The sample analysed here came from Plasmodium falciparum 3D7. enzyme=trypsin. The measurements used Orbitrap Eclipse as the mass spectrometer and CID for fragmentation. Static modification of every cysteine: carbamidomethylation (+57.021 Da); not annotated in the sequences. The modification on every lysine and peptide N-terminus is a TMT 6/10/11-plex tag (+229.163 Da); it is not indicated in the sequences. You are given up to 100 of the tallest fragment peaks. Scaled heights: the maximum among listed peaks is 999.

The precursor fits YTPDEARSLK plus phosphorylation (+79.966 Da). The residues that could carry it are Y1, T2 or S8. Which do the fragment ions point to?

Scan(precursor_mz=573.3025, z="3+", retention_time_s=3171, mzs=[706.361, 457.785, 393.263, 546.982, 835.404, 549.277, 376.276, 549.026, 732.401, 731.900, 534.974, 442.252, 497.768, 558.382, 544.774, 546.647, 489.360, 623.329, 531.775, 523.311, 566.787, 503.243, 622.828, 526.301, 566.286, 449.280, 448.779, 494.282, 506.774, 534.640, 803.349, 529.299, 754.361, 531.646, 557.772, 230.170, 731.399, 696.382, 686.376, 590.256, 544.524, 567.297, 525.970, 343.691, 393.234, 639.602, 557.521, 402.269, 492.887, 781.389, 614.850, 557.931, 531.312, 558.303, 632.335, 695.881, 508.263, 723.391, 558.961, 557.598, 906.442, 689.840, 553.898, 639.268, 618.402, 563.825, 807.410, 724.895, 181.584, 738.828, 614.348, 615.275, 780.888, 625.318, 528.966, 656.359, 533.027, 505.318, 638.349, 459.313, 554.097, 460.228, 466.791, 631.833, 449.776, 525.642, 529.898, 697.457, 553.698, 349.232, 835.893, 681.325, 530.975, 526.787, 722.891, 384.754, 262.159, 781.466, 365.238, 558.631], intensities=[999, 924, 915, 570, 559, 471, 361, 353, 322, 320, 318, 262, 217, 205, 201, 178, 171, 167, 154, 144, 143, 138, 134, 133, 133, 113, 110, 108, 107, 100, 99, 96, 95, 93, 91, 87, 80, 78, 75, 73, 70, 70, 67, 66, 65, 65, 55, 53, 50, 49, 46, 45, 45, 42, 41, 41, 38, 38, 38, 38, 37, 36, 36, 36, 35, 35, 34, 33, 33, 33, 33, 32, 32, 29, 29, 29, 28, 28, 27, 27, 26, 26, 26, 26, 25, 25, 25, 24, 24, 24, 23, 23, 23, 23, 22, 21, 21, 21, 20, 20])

Assigned site S8: YTPDEARS(+79.97)LK. y5++ at 442.252, b4 at 706.361 and b5 at 835.404 can be matched with the modification on S8, but not with it on T2. The signal assigned to y5++ at 442.252, b4 at 706.361 and b5 at 835.404 is compatible with S8 and not with Y1.

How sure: secure, 99%
Peaks accounted for:
230.170	cleaved tag
365.238	a1
376.276	y1
393.234	b1
393.263	y5-H3PO4++
442.252	y5++
457.785	y6-H3PO4++
489.360	y2
494.282	b2
497.768	y6-H2O++
506.774	y6++
531.775	b7++
558.382	y3-H3PO4
563.825	y8-H3PO4++
566.286	b8-H3PO4++
566.787	b8-H3PO4++ isotope
567.297	parent-H2O+++
614.348	y9-H3PO4++
614.850	y9-H3PO4++ isotope
615.275	b8++
622.828	b9-H3PO4++
623.329	b9-H3PO4++ isotope
638.349	y3-H2O
656.359	y3
706.361	b4
807.410	a5
835.404	b5
906.442	b6